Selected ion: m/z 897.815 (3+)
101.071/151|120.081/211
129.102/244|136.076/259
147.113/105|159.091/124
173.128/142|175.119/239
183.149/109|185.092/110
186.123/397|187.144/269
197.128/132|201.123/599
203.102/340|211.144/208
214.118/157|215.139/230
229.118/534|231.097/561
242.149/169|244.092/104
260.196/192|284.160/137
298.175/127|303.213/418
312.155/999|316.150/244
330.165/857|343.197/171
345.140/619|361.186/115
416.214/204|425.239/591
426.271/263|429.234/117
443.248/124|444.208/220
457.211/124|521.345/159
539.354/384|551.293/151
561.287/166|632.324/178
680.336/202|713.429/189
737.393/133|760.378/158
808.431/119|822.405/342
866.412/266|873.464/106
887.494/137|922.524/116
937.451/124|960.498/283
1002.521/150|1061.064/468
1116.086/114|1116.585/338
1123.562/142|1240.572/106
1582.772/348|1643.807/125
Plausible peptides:
  DLTIQPSLKLPFNTYSIQAGEDLK (0.99)
Monoisotopic mass: 2690.4167 Da
Share of listed intensity explained: 59%
Source protein: Titin (TTN, Q8WZ42)
Protein positions: 25234-25257
Protein's organism: Homo sapiens
Residues the ladder does not order: D1-L2, P6-L10, P11-T14, G20-D22
Matched peaks: 147.11: y1 | 260.20: y2 | 561.29: y5 | 632.32: y6 | 760.38: y7 | 873.46: y8 | 960.50: y9 | 1123.56: y10 | 1582.77: y14 | 1061.06: y19++ | 229.12: b2 | 330.17: b3 | 443.25: b4 | 129.10: y1-H2O | 1116.09: y20-H2O++ | 1116.59: y20-NH3++ | 312.16: b3-H2O | 425.24: b4-H2O | 201.12: a2 | 183.15: int LP-CO | 185.09: int PS | 187.14: int LT-CO | 197.13: int LT-H2O | 211.14: int LP | 215.14: int LT | 242.15: int IQ | 298.18: int PSL | 343.20: int TIQ | 426.27: int PSLK | 539.35: int PSLKL | 101.07: imm(Q) | 120.08: imm(F) | 136.08: imm(Y)

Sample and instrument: Taxon: Homo sapiens. Experimental condition: method: strong cation exchange fractionation; extract: strong cation exchange peptide fraction; fraction: SCX fraction 4. Proteins were cut into peptides with trypsin. Dissociation method: HCD.